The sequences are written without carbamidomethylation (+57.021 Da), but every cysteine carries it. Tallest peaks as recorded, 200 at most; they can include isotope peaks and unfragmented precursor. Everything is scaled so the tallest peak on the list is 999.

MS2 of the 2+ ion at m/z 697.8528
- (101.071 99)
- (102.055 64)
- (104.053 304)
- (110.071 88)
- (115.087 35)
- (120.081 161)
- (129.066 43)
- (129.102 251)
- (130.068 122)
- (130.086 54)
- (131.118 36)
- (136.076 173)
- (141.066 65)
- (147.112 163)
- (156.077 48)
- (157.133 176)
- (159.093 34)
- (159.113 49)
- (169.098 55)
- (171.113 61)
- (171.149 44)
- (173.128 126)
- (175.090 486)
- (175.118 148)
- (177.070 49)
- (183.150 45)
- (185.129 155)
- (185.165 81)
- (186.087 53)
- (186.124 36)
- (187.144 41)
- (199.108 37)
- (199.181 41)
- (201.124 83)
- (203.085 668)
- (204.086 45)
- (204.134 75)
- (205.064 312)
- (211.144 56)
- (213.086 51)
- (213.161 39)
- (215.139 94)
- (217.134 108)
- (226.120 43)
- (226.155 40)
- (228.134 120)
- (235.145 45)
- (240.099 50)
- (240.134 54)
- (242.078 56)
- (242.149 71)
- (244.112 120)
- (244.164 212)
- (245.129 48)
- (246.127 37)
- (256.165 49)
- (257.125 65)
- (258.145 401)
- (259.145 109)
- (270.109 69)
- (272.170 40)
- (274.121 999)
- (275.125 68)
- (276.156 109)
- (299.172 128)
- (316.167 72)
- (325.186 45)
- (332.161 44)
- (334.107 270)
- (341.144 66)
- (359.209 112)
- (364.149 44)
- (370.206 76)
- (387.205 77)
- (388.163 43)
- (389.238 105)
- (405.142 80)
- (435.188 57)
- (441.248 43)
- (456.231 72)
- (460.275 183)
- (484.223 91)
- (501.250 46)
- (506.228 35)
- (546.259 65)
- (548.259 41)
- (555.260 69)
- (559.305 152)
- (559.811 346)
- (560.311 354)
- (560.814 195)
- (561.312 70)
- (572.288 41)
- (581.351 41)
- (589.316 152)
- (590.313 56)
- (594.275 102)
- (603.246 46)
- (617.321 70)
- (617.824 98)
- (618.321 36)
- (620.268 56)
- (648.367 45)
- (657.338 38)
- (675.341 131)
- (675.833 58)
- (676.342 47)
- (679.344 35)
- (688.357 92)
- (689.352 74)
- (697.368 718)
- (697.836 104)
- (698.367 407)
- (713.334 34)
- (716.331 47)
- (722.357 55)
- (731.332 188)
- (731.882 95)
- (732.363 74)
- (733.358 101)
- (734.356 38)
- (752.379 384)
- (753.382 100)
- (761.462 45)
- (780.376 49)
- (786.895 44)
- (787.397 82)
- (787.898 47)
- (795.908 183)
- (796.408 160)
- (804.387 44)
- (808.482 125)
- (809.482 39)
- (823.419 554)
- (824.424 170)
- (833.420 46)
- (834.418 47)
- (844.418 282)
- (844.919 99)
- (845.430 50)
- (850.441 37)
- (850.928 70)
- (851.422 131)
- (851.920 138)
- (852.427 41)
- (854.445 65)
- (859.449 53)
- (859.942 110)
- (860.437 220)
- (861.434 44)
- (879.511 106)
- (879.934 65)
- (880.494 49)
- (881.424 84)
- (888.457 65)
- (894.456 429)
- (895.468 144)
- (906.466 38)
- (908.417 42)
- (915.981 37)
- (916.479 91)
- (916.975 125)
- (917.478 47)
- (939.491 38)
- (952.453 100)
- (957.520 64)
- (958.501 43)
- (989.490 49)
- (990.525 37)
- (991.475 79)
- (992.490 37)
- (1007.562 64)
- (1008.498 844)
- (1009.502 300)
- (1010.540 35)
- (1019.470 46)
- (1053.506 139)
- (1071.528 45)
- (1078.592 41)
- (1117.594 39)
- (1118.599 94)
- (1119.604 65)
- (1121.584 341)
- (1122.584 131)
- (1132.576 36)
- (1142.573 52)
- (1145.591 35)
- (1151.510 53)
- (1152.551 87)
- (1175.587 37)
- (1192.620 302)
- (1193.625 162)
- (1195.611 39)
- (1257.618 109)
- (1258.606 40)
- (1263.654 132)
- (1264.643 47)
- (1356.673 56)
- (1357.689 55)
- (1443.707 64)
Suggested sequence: MAALNAAYEAIEK (firm, 99%)
Modifications: none
Chemical formula: C61H99N15O20S
Mass error: -0.1 ppm
Intensity explained: 43%
Cleavages seen: 12 of 12
Residues whose order the peaks leave open: none
What each peak is: 102.055 (E immonium) | 104.053 (M immonium) | 129.102 (y1-H2O) | 130.086 (y1-NH3) | 136.076 (Y immonium) | 147.112 (y1) | 157.133 (int(AL-CO)) | 175.090 (a2) | 185.129 (int(AL)) | 186.087 (int(NA)) | 203.085 (b2) | 204.086 (b2 13C) | 228.134 (int(LN)) | 246.127 (a3) | 256.165 (int(AAL)) | 257.125 (int(NAA)) | 258.145 (y2-H2O) | 259.145 (y2-H2O 13C) | 274.121 (b3) | 275.125 (b3 13C) | 276.156 (y2) | 299.172 (int(ALN)) | 359.209 (a4) | 364.149 (int(AYE)) | 370.206 (int(AALN)) | 387.205 (b4) | 389.238 (y3) | 435.188 (int(AAYE)) | 460.275 (y4) | 484.223 (b5-NH3) | 501.250 (b5) | 555.260 (b6-NH3) | 572.288 (b6) | 589.316 (y5) | 752.379 (y6) | 753.382 (y6 13C) | 823.419 (y7) | 824.424 (y7 13C) | 894.456 (y8) | 991.475 (y9-NH3) | 1008.498 (y9) | 1009.502 (y9 13C) | 1121.584 (y10) | 1122.584 (y10 13C) | 1175.587 (y11-NH3) | 1192.620 (y11) | 1193.625 (y11 13C) | 1263.654 (y12)
Further peaks fit a co-eluting peptide: M(+15.99)GEAPFSVDANLLHSSSEGK/3 at m/z 697.99, with 204.134 (y2) | 205.064 (b2) | 334.107 (b3) | 405.142 (b4) | 594.275 (y6) | 731.332 (y7) | 844.418 (y8) | 1142.573 (y11) | 1356.673 (y13) | 1443.707 (y14)

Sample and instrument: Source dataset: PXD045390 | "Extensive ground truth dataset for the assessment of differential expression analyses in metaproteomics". For digestion, trypsin was used. These are HCD spectra acquired on Orbitrap Exploris 480.